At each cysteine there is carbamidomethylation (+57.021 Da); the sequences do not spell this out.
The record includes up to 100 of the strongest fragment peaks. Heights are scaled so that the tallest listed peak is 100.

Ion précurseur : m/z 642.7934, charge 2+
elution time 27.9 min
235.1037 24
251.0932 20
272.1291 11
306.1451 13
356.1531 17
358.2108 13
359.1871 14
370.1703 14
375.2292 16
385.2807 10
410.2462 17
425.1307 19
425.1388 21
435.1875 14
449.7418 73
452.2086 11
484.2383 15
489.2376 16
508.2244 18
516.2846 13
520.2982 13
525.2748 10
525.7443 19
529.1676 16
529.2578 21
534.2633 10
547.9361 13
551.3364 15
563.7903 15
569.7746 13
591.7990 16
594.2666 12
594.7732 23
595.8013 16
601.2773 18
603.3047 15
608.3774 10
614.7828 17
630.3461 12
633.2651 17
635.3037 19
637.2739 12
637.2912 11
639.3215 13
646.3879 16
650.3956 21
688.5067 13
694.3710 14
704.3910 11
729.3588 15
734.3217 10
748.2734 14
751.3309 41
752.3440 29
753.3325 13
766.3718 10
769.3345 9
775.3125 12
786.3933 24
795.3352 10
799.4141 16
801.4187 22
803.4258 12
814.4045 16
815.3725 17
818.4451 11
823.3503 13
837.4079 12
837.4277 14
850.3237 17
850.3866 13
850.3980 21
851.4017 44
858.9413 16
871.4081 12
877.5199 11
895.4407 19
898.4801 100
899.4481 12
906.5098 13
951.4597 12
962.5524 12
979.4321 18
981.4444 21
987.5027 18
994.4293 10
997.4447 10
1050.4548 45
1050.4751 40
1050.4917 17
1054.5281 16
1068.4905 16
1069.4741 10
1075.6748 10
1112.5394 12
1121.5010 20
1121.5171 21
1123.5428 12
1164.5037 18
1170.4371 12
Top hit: YAAEVNM(ox)DEVK
Conf.: good
Other candidates: nothing close
Modifications: oxidation on M7
Chemical formula: C54H85N13O21S
Theoretical neutral mass: 1283.5704 Da
Precursor mass error: +1.5 ppm
Share of listed intensity explained: 15%
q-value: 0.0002
Protein match: Glutamate dehydrogenase (NEF87_004432, A0ABY6HZ48)
Protein's organism: Candidatus Lokiarchaeum
Precursor neutral mass: 1283.572 Da
Order not shown by the fragments: E9-K11
What each peak is: 235.1037 is b2, 306.1451 is b3, 375.2292 is y3, 435.1875 is b4, 525.7443 is y9++, 534.2633 is b5, 637.2912 is y5, 751.3309 is y6, 795.3352 is b7, 850.3980 is y7, 979.4321 is y8, 1050.4751 is y9, 1121.5171 is y10

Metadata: The sample derives from Candidatus Lokiarchaeum ossiferum. The digesting enzyme was trypsin. Data were collected on timsTOF HT.